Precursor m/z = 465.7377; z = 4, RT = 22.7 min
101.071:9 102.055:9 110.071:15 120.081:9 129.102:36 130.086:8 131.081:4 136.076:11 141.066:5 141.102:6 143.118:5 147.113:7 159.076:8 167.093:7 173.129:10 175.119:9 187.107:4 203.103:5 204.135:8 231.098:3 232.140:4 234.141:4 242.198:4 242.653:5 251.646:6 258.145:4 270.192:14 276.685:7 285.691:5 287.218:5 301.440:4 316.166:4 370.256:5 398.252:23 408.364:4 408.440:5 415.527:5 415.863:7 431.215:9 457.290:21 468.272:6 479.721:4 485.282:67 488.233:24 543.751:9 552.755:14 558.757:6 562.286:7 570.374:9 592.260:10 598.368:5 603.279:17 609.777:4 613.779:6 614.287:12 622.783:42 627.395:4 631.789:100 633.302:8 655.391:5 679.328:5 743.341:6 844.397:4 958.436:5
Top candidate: no peptide assigned

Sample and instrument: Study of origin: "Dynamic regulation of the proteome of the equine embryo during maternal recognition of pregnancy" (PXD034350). Biological source: Equus caballus. Recorded for this sample: material: embryo (conceptus). Proteins were subjected to digestion with trypsin. The peptide ions were fragmented by HCD; the mass spectrometer was Q Exactive HF.